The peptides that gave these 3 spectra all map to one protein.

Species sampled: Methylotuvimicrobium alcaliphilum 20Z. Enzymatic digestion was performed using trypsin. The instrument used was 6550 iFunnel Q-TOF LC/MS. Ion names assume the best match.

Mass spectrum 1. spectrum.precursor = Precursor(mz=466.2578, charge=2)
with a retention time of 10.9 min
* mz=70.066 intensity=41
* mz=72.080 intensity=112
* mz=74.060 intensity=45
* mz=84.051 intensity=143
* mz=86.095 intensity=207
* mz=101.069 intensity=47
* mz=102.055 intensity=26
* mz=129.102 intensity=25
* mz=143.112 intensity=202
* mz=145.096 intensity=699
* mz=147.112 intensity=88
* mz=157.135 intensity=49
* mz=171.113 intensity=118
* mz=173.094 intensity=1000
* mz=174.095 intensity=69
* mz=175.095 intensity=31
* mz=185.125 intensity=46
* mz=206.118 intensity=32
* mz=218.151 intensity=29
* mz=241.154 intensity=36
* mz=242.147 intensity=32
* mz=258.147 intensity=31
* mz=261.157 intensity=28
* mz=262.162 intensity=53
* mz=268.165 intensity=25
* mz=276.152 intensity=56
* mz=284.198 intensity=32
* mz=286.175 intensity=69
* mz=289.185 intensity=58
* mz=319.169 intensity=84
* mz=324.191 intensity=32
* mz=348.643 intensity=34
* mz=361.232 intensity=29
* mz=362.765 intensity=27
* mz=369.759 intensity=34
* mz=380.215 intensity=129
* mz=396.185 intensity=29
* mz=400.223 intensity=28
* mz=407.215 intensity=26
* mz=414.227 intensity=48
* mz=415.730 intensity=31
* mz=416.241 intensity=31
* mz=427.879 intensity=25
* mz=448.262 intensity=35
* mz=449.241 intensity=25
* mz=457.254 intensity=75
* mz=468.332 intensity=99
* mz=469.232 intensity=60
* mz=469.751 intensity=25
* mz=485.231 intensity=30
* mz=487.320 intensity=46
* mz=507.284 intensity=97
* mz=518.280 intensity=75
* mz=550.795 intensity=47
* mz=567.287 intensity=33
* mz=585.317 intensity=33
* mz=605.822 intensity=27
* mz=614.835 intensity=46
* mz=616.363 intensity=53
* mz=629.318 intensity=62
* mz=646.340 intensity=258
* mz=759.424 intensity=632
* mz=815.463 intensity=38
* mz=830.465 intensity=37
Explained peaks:
ion	m/z
y1	147.112
y2	276.152
y4	518.280
y5	646.340
y6	759.424
y6++	380.215
y7	830.465
y7++	415.730
b2	173.094
b3	286.175
b4	414.227
y1-H2O	129.102
y2-H2O	258.147
y5-NH3	629.318
y7-NH3++	407.215
b3-H2O	268.165
a1	74.060
a2	145.096
p-H2O++	457.254
internal LQ	242.147
imm L/I	86.095
imm Q	101.069
imm E	102.055
b2 isotope	174.095
Leading candidate: TALQELEK
ID confidence: 0.99

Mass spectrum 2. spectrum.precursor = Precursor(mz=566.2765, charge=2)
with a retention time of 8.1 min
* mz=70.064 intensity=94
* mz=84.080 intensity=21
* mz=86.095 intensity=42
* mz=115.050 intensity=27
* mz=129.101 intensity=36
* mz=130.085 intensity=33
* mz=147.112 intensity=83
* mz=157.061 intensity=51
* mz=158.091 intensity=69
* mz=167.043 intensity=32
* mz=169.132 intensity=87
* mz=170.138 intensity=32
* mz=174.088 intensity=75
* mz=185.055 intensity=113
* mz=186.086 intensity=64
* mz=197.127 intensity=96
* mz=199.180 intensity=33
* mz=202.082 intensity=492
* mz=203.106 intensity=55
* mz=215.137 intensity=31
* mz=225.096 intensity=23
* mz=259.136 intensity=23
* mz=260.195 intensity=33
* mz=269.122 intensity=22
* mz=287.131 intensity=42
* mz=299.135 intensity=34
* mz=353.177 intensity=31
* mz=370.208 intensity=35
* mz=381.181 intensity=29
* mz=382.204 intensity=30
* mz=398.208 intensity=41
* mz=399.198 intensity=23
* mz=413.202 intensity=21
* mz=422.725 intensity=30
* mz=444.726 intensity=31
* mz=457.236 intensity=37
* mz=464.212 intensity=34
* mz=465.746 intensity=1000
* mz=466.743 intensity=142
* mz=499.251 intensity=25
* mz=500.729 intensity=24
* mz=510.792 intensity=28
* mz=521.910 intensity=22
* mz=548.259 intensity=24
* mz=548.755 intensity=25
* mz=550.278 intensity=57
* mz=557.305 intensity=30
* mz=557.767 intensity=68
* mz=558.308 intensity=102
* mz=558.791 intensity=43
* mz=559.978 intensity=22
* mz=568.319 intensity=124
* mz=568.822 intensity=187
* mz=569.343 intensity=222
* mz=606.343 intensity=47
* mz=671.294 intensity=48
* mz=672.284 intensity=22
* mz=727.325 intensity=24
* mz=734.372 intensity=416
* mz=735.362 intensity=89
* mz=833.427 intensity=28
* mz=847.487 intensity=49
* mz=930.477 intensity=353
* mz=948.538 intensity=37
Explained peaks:
ion	m/z
y1	147.112
y2	260.195
y7	833.427
y8	930.477
y8++	465.746
b2	202.082
b3	299.135
b4	398.208
b5	499.251
y1-H2O	129.101
y1-NH3	130.085
y8-NH3++	457.236
b2-NH3	185.055
b4-NH3	381.181
a2	174.088
a4	370.208
p-NH3++	557.767
internal PV-CO	169.132
internal PV	197.127
internal PVTD	413.202
imm P	70.064
imm K-NH3	84.080
imm L/I	86.095
Leading candidate: SNPVTDEEIK
ID confidence: 0.99

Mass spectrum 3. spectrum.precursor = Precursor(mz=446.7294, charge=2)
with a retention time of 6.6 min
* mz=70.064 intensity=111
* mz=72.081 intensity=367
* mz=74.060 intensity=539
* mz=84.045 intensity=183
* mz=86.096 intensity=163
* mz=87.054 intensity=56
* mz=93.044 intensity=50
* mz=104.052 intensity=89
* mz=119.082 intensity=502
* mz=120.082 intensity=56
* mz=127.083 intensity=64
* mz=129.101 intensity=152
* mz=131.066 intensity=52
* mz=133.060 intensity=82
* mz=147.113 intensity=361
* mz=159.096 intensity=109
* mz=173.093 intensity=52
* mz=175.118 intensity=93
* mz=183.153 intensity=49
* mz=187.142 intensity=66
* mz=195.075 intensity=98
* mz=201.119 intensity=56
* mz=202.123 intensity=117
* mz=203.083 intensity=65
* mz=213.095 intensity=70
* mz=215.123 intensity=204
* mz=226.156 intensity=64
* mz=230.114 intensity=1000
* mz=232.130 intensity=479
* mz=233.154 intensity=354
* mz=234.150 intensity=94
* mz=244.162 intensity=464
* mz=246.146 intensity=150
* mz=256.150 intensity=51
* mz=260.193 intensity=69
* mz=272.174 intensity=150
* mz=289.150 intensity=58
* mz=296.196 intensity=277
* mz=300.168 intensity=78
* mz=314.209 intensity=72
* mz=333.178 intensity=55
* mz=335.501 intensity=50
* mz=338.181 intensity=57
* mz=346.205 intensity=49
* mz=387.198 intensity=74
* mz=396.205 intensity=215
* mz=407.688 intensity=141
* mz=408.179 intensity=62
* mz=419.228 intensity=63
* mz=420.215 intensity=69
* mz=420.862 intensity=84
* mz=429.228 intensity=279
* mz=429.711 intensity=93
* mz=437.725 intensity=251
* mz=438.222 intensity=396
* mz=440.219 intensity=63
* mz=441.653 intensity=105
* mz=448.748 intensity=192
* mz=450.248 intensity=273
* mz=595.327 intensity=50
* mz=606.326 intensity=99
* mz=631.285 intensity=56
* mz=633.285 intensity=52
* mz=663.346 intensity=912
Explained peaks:
ion	m/z
y1	147.113
y2	244.162
y5	606.326
y6	663.346
y7++	396.205
b2	230.114
y1-H2O	129.101
y2-H2O	226.156
y7-H2O++	387.198
b6-H2O	631.285
a1	74.060
p-H2O++	437.725
p-NH3++	438.222
imm P	70.064
imm Q-NH3	84.045
imm F	120.082
Leading candidate: TQGQSFPK
ID confidence: 0.98

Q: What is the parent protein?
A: peptidylprolyl isomerase (MEALZ_1838, G4T1U2).

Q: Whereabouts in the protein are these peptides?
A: TALQELEK (50-57), TQGQSFPK (63-70), SNPVTDEEIK (121-130).

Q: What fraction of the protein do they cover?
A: The peptides cover 26 of the 323 residues, i.e. 8%.